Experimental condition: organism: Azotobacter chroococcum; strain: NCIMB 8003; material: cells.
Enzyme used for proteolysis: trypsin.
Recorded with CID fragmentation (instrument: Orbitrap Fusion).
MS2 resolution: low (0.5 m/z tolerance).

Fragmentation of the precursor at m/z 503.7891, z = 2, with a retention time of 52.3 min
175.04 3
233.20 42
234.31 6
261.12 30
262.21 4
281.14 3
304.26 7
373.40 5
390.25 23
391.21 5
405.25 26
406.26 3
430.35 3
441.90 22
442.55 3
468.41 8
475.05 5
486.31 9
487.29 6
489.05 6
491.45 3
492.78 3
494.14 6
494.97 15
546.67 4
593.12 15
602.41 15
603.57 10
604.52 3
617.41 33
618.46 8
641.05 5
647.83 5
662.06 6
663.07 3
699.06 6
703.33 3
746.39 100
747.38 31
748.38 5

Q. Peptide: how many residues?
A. A total of 8 residues.

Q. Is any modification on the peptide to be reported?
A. No.

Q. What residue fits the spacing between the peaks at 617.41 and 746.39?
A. Observed difference: 128.98. Matching residue: glutamate (E). Residue mass: 129.04.

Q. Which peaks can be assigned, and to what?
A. 175.04 (y(1)), 304.26 (y(2)), 405.25 (y(3)), 617.41 (y(5)), 746.39 (y(6)), 430.35 (y(7) 2+), 261.12 (b(2)), 390.25 (b(3)), 602.41 (b(5)), 703.33 (b(6)), 486.31 (y(4)-H2O), 233.20 (a(2)), 494.97 (precursor-H2O 2+), 391.21 (b(3) M+1), 406.26 (y(3) M+1), 618.46 (y(5) M+1), 747.38 (y(6) M+1)

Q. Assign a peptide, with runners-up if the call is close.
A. FIELVTER [0.99]

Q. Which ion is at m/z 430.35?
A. The m/z 430.35 peak is y(7) 2+, meaning the last 7 residues (IELVTER), charge 2+.

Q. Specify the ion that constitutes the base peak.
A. m/z 746.39 is due to y(6), that is, the last 6 residues (ELVTER), charge 1+.

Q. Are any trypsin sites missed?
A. There are none.

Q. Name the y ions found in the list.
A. y1, y2, y3, y5, y6 and y7.